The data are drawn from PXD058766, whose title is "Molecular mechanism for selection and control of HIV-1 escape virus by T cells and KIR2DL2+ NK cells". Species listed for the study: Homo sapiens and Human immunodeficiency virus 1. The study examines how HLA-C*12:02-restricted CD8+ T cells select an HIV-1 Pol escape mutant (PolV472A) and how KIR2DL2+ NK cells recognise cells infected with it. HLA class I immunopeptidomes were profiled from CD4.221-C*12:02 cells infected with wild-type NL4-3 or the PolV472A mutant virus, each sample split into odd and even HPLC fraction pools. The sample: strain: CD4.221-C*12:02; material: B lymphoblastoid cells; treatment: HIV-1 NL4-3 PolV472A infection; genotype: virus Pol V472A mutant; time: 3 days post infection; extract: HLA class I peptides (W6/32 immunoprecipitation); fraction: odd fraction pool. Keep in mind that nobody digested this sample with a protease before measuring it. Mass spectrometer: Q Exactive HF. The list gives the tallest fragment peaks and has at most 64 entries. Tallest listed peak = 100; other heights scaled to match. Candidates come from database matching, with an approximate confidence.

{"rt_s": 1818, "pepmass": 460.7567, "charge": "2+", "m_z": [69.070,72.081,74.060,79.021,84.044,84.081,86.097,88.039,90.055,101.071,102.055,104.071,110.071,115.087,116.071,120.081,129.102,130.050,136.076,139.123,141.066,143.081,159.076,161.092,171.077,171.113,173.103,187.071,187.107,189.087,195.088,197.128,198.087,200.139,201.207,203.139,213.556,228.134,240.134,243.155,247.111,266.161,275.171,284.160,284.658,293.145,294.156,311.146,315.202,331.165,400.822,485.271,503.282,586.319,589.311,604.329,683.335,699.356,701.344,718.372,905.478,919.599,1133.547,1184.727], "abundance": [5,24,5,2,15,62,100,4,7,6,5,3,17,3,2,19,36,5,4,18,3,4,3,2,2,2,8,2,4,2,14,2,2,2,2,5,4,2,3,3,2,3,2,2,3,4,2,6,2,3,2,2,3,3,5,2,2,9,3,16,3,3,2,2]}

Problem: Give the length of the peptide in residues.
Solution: 9 residues.

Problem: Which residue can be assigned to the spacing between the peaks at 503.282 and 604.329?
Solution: Delta = 101.047; match: threonine (T) (residue mass 101.048).

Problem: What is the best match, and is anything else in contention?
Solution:
1. KSVSTTNIA 99%

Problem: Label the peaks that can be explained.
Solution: 72.081 = Imm-V; 74.060 = Imm-T; 84.081 = Imm-K-NH3; 86.097 = Imm-L/I; 90.055 = y1; 203.139 = y2; 294.156 = b6-NH3^2+; 315.202 = b3; 485.271 = b5-H2O; 503.282 = b5; 586.319 = b6-H2O; 604.329 = b6; 701.344 = b7-NH3; 718.372 = b7

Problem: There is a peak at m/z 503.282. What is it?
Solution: Assignment for m/z 503.282: b5, i.e. the first 5 residues (KSVST), charge 1+.

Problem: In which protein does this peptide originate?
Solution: Rho guanine nucleotide exchange factor 2 (ARHGEF2, Q92974, Homo sapiens), residues 148 to 156.

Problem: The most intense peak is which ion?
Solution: The ion at m/z 86.097 is Imm-L/I, corresponding to the immonium ion of leucine or isoleucine.